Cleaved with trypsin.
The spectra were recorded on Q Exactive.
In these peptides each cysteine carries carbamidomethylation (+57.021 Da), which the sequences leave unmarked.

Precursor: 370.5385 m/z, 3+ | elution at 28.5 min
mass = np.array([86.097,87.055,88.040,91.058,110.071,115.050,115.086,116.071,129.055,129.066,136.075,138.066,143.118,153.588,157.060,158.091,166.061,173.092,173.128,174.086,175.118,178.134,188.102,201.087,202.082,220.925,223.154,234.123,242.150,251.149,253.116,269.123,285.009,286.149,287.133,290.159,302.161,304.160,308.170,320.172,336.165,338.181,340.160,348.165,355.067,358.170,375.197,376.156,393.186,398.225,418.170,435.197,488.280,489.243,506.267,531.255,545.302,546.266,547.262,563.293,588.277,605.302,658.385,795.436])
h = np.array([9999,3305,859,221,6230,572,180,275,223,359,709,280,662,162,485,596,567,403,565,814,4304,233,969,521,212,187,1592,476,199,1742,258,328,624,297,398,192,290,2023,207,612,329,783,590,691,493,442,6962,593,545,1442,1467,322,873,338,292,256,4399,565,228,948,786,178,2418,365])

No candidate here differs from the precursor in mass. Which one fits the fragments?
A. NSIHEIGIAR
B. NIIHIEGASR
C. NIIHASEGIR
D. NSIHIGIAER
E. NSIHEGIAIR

Result: D, NSIHIGIAER. Matching the b and y ions to the spectrum gives 5 for A, 1 for B, 1 for C, 10 for D and 5 for E.

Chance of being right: 99%
Interpreted peaks: 175.12 y1, 304.16 y2, 375.20 y3, 188.10 y3++, 488.28 y4, 545.30 y5, 658.39 y6, 795.44 y7, 398.23 y7++, 202.08 b2, 158.09 y1-NH3, 286.15 y2-H2O, 287.13 y2-NH3, 358.17 y3-NH3, 435.20 b4-NH3, 605.30 b6-NH3, 87.06 a1, 174.09 a2, 173.09 internal-AE-CO, 201.09 internal-AE, 223.15 internal-IH-CO, 242.15 internal-GIA, 251.15 internal-IH, 308.17 internal-HIG, 320.17 internal-SIH-H2O, 338.18 internal-SIH, 86.10 immonium L/I, 110.07 immonium H